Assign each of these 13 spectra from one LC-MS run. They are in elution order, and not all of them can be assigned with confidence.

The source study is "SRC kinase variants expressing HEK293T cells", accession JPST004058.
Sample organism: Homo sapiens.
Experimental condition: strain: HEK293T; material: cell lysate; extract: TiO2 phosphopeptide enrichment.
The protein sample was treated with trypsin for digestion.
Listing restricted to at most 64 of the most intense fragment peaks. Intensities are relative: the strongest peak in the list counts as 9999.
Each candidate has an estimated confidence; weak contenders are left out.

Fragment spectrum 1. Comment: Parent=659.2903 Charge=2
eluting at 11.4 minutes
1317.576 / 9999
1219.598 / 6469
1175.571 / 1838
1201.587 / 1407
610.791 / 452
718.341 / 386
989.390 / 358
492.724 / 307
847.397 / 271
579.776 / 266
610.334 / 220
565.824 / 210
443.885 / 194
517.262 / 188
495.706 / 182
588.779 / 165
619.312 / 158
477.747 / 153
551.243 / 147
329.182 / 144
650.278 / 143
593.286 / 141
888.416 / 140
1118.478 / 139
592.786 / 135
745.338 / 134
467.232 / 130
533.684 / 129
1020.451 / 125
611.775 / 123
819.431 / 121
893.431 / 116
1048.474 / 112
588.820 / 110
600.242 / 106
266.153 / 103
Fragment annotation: 600.24 (y5) | 989.39 (y8) | 329.18 (b3) | 718.34 (b6) | 1020.45 (y9-H3PO4) | 888.42 (b8-H3PO4) | 650.28 (parent-H2O++) | 1317.58 (parent)
Assignment: KAEPYETS[Phospho]QGK
Assignment confidence: 0.60
Runners-up: KAEPYET[Phospho]SQGK - 0.30
The doubt is over which residue is modified.
Protein's organism: Homo sapiens
Measured neutral mass: 1316.566 Da

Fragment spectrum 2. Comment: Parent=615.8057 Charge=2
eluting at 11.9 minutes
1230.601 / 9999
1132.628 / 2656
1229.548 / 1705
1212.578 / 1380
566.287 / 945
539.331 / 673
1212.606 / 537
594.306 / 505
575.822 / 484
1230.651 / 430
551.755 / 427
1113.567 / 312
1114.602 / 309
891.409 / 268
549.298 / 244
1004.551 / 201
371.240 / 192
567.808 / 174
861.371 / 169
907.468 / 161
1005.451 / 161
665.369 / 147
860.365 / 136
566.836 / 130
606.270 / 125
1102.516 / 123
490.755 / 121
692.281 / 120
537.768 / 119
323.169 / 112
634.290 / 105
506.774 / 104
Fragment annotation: 371.24 (y3) | 539.33 (y5) | 891.41 (y9) | 1005.45 (y10) | 551.76 (y11++) | 692.28 (b7) | 860.37 (b9) | 665.37 (y7-H3PO4) | 907.47 (y10-H3PO4) | 323.17 (b3-NH3) | 1230.60 (parent)
Assignment: KPNAGGS[Phospho]PAPVR
Assignment confidence: 0.90
Error: +4.1 ppm
Protein's organism: Homo sapiens
Measured neutral mass: 1229.597 Da

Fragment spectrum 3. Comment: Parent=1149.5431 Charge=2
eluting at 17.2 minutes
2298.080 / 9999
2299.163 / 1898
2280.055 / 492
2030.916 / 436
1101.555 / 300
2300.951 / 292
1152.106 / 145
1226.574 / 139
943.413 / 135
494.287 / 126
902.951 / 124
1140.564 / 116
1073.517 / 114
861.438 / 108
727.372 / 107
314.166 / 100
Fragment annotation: 861.44 (y8) | 2030.92 (y20) | 1226.57 (b12) | 902.95 (y19-H3PO4++) | 943.41 (y19-NH3++) | 2298.08 (parent)
Assignment: APVQPQQS[Phospho]PAAAPGGTDEKPSGK
Assignment confidence: 0.55
Measured neutral mass: 2297.072 Da

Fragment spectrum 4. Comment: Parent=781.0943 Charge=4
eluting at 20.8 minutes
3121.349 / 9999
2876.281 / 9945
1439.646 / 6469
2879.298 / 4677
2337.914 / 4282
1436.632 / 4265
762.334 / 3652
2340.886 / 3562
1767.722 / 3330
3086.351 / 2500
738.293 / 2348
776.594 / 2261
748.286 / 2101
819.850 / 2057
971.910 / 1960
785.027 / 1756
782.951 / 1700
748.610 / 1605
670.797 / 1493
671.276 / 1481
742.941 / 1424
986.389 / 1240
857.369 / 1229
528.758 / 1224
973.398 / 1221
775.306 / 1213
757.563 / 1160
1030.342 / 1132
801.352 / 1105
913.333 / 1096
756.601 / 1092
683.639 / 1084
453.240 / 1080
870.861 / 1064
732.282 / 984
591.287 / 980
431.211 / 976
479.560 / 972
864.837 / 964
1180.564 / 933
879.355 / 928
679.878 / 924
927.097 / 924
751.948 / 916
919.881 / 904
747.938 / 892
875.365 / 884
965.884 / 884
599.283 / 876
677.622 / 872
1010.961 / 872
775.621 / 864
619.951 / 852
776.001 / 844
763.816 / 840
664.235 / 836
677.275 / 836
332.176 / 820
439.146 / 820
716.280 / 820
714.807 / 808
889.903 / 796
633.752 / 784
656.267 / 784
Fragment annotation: 857.37 (y7) | 1436.63 (y13) | 762.33 (y14++) | 819.85 (y15++) | 1767.72 (y16) | 1180.56 (b11) | 875.37 (y16-H2O++) | 756.60 (parent-H3PO4++++) | 776.59 (parent-H2O++++) | 3121.35 (parent)
Assignment: EDPQARPLEGSSSEDSPPEGQAPPSHS[Phospho]PR
Assignment confidence: 0.45
Runners-up: EDPQARPLEGSSSEDSPPEGQAPPS[Phospho]HSPR - 0.10
The doubt is over which residue is modified.
Measured neutral mass: 3120.348 Da

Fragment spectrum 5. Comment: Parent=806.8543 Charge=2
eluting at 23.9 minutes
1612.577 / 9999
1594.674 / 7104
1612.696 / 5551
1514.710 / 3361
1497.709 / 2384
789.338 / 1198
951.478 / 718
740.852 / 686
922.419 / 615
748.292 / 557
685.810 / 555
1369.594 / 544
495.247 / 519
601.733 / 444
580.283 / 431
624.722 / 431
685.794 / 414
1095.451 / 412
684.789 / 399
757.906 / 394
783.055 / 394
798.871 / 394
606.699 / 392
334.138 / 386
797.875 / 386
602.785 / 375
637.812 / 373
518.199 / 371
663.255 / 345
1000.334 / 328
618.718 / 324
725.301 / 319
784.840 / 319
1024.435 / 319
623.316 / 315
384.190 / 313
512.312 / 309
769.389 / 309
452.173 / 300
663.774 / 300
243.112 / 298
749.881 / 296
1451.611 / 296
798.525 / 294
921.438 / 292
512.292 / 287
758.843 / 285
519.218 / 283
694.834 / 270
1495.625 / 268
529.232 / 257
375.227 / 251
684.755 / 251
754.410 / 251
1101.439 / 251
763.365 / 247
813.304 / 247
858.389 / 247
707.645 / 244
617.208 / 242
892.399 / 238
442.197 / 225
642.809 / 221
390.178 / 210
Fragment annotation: 375.23 (y3) | 512.29 (y4) | 754.41 (y6) | 685.81 (y11++) | 243.11 (b2) | 390.18 (b3) | 1101.44 (b9) | 623.32 (y5-H2O) | 725.30 (b12-NH3++)
Assignment: QNFSSQS[Phospho]LEHVEK
Assignment confidence: 0.35
Runners-up: QNFSS[Phospho]QSLEHVEK - 0.25; QNFS[Phospho]SQSLEHVEK - 0.25
The doubt is over which residue is modified.
Protein's organism: Homo sapiens
Measured neutral mass: 1611.694 Da

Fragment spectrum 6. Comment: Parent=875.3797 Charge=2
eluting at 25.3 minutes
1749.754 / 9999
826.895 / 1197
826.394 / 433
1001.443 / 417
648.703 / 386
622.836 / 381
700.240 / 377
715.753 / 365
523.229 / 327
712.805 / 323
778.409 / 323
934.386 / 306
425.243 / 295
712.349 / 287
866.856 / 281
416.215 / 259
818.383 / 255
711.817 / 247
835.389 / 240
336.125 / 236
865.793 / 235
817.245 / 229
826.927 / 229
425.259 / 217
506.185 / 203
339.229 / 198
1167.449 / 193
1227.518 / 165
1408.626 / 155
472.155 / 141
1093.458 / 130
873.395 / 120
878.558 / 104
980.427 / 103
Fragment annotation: 1001.44 (y8) | 1227.52 (y10) | 523.23 (b4) | 425.24 (b4-H3PO4) | 1408.63 (b12-H3PO4) | 826.39 (parent-H3PO4++) | 866.86 (parent-NH3++) | 1749.75 (parent)
Assignment: KLNS[Phospho]PEETAFQT[Phospho]PK
Assignment confidence: 0.50
Runners-up: KLNS[Phospho]PEET[Phospho]AFQTPK - 0.05
The doubt is over which residue is modified.
Measured neutral mass: 1748.745 Da

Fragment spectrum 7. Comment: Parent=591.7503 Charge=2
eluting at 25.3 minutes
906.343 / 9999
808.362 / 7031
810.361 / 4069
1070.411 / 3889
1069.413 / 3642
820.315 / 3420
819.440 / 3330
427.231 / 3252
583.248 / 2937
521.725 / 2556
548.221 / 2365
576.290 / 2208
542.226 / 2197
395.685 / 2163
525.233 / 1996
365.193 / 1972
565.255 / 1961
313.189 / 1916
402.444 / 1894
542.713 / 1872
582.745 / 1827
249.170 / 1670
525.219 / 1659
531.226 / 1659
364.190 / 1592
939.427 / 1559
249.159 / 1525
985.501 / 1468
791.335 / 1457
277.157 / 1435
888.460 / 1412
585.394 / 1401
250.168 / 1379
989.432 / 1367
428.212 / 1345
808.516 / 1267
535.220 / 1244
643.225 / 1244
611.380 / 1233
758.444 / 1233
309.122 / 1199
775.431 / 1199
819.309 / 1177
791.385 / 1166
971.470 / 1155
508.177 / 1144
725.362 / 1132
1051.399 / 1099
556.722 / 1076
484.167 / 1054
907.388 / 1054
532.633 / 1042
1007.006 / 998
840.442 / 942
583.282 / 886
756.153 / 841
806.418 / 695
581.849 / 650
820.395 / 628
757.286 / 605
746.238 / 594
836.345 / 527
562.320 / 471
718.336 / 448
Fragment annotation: 525.22 (y4) | 819.31 (y6) | 906.34 (y7) | 1069.41 (y8) | 535.22 (y8++) | 277.16 (b2) | 364.19 (b3) | 427.23 (y4-H3PO4) | 508.18 (y4-NH3) | 808.36 (y7-H3PO4) | 1051.40 (y8-H2O) | 249.16 (a2) | 582.75 (parent-H2O++) | 583.25 (parent-NH3++) | 1070.41 (y8 isotope)
Assignment: IYSYMS[Phospho]PNK
Assignment confidence: 0.85
Runners-up: IYSY[Phospho]MSPNK - 0.15
The doubt is over which residue is modified.
Error: +2.7 ppm
Protein's organism: Homo sapiens
Measured neutral mass: 1181.486 Da

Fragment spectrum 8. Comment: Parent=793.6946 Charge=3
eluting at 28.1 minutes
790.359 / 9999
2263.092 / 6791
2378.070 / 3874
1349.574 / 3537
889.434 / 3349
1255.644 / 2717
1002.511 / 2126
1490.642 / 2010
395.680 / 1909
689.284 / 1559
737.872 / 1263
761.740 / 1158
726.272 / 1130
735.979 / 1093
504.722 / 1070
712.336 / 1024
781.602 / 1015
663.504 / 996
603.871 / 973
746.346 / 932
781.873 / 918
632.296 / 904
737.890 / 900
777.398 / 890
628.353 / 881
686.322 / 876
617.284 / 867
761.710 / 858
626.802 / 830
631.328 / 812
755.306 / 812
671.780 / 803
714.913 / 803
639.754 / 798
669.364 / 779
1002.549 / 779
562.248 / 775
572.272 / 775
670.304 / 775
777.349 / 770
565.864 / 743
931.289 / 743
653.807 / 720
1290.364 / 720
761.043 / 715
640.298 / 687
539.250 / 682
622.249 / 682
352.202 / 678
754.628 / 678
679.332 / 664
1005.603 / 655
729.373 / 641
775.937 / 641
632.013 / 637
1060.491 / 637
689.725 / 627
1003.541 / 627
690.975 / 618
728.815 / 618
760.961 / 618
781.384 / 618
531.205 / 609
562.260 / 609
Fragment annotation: 790.36 (y7) | 395.68 (y7++) | 889.43 (y8) | 1002.51 (y9) | 1255.64 (y12) | 639.75 (b12++) | 689.28 (b13++) | 1490.64 (b14) | 746.35 (y14-H2O++) | 562.26 (b11-H3PO4++) | 640.30 (b13-H3PO4++) | 761.04 (parent-H3PO4+++)
Assignment: NDHLTSTTSS[Phospho]PGVIVPESSENK
Assignment confidence: 0.45
Runners-up: NDHLT[Phospho]STTSSPGVIVPESSENK - 0.15; NDHLTSTTS[Phospho]SPGVIVPESSENK - 0.10; NDHLTS[Phospho]TTSSPGVIVPESSENK - 0.10
The doubt is over which residue is modified.
Measured neutral mass: 2378.062 Da

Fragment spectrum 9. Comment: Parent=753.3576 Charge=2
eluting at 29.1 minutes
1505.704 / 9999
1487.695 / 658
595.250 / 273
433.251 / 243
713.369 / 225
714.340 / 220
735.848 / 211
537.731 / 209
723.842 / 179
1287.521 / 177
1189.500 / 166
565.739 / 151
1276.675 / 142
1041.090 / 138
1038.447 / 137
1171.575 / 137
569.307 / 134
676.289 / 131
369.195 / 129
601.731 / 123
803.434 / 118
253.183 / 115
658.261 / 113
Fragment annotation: 1038.45 (y8) | 369.20 (b3) | 569.31 (b5) | 537.73 (b8++) | 1189.50 (b9) | 595.25 (b9++) | 1505.70 (parent)
Assignment: RPDVTY[Phospho]VYDVAK
Assignment confidence: 0.55
Runners-up: RPDVTYVY[Phospho]DVAK - 0.30
The doubt is over which residue is modified.
Protein's organism: Homo sapiens
Measured neutral mass: 1504.701 Da

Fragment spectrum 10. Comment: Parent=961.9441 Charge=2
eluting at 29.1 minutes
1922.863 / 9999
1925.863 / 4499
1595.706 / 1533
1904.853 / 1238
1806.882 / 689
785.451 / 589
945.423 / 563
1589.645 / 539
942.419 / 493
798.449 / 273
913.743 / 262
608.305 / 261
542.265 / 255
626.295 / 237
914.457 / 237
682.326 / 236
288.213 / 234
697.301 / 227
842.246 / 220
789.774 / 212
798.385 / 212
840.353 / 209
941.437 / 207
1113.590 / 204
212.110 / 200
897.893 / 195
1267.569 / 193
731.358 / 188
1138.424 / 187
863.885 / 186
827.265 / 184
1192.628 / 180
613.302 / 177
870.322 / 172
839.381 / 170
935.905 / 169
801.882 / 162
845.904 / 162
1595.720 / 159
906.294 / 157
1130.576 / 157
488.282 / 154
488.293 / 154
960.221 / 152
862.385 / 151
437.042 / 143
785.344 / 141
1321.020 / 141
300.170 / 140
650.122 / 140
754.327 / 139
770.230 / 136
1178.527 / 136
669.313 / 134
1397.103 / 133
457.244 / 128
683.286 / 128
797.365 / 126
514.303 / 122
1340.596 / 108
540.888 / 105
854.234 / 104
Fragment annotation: 785.45 (y7) | 1130.58 (y12) | 1595.71 (y17) | 862.39 (y19++) | 897.89 (y20++) | 626.30 (b8) | 1138.42 (b14) | 839.38 (b11-H3PO4) | 1922.86 (parent)
Assignment: QAGAPGGSS[Phospho]GSGGSPELSALR
Assignment confidence: 0.50
Runners-up: QAGAPGGSSGSGGS[Phospho]PELSALR - 0.25; QAGAPGGS[Phospho]SGSGGSPELSALR - 0.10
The doubt is over which residue is modified.
Protein's organism: Homo sapiens
Measured neutral mass: 1921.874 Da

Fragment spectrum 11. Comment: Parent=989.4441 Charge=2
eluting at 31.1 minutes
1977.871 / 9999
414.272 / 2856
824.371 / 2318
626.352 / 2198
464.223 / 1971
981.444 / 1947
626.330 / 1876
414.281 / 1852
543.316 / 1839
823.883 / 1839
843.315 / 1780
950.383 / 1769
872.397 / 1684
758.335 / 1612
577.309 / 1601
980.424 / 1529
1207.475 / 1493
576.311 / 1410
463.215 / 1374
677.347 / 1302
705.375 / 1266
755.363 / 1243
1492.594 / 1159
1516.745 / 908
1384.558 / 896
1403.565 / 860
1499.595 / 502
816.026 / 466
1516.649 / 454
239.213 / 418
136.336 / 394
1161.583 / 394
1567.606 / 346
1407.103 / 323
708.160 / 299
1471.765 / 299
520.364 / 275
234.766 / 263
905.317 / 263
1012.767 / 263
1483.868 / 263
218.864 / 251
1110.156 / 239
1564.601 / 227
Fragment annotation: 414.27 (y4) | 543.32 (y5) | 981.44 (y8) | 758.34 (y12++) | 872.40 (y14++) | 463.22 (b4) | 576.31 (b5) | 1564.60 (b12) | 626.35 (y6-H3PO4) | 1384.56 (y11-H2O) | 980.42 (parent-H2O++) | 1977.87 (parent)
Assignment: AYVEIEYEQET[Phospho]EPVAK
Assignment confidence: 0.55
Runners-up: AYVEIEY[Phospho]EQETEPVAK - 0.35
The doubt is over which residue is modified.
Protein's organism: Homo sapiens
Measured neutral mass: 1976.874 Da

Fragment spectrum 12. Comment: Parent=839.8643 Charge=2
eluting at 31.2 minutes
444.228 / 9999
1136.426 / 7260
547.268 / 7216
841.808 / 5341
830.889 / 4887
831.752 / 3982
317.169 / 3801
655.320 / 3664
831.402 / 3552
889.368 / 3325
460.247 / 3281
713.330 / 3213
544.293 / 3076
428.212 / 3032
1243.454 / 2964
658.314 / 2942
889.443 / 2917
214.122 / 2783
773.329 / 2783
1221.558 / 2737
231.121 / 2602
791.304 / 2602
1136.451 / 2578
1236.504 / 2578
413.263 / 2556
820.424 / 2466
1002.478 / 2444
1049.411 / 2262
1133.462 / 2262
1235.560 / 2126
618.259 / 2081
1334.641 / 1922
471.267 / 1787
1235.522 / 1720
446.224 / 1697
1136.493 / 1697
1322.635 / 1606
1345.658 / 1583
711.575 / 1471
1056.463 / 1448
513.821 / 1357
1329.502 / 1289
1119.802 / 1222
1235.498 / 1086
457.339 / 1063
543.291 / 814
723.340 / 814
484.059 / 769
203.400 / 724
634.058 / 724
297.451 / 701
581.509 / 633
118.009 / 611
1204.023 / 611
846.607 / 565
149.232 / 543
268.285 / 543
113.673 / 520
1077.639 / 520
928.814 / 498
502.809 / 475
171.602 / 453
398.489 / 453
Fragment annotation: 547.27 (y5) | 889.37 (y7) | 1049.41 (y8) | 1136.43 (y9) | 1235.50 (y10) | 618.26 (y10++) | 214.12 (b2) | 444.23 (b4) | 543.29 (b5) | 889.44 (b8) | 773.33 (b7-NH3) | 317.17 (a3)
Assignment: NVMVVSC[Carbamidomethyl]VY[Phospho]PSSEK
Assignment confidence: 0.99
Error: -0.2 ppm
Protein's organism: Homo sapiens
Measured neutral mass: 1677.714 Da

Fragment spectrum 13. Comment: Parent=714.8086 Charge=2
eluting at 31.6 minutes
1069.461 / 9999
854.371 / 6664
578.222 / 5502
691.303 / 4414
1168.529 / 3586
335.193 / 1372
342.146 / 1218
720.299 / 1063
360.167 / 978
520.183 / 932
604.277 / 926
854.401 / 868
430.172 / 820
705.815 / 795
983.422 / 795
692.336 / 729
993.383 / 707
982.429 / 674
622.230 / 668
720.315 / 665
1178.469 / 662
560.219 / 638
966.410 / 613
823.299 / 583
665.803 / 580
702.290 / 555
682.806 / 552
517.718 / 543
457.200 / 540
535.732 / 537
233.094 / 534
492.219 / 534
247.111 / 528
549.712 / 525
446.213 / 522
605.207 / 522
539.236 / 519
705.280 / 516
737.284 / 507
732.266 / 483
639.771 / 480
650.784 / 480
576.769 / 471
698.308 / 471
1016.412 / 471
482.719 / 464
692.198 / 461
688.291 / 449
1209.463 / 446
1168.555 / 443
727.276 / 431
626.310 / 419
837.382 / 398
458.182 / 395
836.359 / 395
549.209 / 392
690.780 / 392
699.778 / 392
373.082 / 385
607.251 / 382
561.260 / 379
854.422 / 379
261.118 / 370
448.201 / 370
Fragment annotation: 335.19 (y3) | 578.22 (y4) | 691.30 (y5) | 854.37 (y6) | 982.43 (y7) | 1069.46 (y8) | 1168.53 (y9) | 836.36 (y6-H2O) | 342.15 (b3-H2O) | 720.30 (b6-H2O) | 233.09 (a2) | 520.18 (internal YLY[Phospho])
Assignment: EMVSQYLY[Phospho]TSK
Assignment confidence: 0.99
Error: -1.2 ppm
Protein's organism: Homo sapiens
Measured neutral mass: 1427.603 Da